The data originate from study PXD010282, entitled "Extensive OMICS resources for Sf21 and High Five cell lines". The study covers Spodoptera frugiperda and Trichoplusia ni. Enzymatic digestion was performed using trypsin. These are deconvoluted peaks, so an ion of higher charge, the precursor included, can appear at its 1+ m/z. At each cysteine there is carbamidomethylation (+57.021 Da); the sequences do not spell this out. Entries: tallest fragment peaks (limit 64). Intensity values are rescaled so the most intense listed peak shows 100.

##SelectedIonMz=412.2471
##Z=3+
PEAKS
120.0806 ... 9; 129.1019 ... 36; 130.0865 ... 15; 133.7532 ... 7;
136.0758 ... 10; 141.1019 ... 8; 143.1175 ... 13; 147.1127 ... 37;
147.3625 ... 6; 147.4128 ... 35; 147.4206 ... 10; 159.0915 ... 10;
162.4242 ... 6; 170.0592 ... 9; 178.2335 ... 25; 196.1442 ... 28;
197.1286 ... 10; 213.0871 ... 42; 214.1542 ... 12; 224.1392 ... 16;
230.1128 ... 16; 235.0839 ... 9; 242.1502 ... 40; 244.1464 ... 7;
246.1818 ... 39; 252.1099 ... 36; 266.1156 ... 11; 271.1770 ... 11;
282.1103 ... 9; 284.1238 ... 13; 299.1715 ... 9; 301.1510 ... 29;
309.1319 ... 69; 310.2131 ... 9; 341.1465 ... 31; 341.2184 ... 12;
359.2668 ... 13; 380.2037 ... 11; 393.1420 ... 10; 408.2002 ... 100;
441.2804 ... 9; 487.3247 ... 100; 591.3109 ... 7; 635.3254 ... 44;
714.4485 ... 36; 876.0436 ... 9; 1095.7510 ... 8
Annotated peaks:
y1-H2O	129.1019
y1-NH3	130.0865
y1	147.1127
b2-NH3	235.0839
int. LGA	242.1502
y2	246.1818
b2	252.1099
int. GLGA	299.1715
b3	309.1319
int. IGGL	341.2184
y3	359.2668
a4	380.2037
b4	408.2002
y5	487.3247
b7	635.3254
y8	714.4485
Sequences that fit:
- NHGVIGGLGAIVK (prob. 99%)
PTMs: none
Elemental formula: C55H95N17O15
Error: +0.1 ppm
Source protein: Graves disease carrier protein-like isoform X1 (LOC113499501, A0A7E5W5A2)
Residues: 51-63
Measured neutral mass: 1233.719 Da